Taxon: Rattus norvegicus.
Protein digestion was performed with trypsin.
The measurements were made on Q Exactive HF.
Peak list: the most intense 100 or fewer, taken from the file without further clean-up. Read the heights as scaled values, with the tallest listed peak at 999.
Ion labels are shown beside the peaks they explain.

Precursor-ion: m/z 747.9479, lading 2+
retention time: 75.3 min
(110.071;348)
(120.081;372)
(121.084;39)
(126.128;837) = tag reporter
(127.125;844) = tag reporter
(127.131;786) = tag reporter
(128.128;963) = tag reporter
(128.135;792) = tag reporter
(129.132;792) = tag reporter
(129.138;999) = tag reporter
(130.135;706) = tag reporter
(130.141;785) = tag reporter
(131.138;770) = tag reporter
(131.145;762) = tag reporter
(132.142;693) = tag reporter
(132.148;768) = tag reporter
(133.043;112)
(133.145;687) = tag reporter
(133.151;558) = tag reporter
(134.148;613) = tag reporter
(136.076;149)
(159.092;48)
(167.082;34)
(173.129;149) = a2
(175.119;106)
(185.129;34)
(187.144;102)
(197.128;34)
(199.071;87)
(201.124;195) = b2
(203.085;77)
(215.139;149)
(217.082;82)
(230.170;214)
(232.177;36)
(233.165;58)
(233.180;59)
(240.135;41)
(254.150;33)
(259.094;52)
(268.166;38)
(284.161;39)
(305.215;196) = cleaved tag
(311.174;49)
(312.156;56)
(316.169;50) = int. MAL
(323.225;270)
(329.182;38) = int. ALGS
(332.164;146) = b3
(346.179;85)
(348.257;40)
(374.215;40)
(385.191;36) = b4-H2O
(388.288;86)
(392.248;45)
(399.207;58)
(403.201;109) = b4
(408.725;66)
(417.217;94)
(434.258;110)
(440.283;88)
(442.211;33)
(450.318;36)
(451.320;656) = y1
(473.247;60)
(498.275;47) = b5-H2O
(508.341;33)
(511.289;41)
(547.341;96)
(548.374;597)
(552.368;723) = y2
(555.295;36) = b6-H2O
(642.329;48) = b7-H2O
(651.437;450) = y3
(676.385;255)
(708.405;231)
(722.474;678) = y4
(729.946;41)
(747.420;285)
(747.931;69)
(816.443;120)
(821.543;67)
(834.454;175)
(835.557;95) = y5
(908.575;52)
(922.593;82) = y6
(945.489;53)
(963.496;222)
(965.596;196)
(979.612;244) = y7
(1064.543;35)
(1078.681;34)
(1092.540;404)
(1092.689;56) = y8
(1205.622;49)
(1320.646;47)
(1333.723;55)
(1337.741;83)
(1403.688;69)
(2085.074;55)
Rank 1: TVMALGSLAVTK[+304.2071]
How sure: 99%
Formula: C60[13C]7H120N14[15N]2O19S
Precursor error: +0.0 ppm
Explained intensity: 70%
Backbone bonds with an ion: 10 of 11
Precursor neutral mass: 1493.881 Da
Residues whose order the peaks leave open: T1-V2